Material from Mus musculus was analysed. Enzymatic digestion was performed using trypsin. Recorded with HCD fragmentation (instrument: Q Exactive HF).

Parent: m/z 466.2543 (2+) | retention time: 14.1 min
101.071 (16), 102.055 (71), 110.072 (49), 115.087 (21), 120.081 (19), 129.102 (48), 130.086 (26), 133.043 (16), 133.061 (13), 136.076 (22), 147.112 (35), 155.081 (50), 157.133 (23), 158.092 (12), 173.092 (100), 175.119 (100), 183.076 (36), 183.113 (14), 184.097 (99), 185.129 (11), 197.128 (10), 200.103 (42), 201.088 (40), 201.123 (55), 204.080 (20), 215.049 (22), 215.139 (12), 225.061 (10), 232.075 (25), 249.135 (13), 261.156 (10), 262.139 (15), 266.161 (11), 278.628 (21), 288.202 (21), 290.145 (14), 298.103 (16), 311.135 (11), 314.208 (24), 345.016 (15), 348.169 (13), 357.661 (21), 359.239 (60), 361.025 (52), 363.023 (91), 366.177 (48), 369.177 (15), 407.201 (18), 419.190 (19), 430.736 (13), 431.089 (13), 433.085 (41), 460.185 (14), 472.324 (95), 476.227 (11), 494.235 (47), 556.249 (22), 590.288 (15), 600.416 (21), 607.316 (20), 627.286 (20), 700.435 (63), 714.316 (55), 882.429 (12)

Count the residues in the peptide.
Number of residues: 7.

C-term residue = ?
Arginine [R].

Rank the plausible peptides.
1) AC[+57.0215]K[+100.0160]LAIR (very high, 99%)

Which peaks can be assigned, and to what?
133.04: imm. C(cam)
158.09: y1-NH3
175.12: y1
204.08: a2
232.08: b2
278.63: b4-NH3(2+)
288.20: y2
359.24: y3
430.74: y6(2+)
460.19: b3
472.32: y4
556.25: b4-NH3
627.29: b5-NH3
700.44: y5

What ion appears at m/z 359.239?
Peak m/z 359.239 -> y3: the last 3 residues (AIR), charge 1+.

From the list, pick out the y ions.
y1, y2, y3, y4, y5 and y6.

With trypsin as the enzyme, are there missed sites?
No site was missed.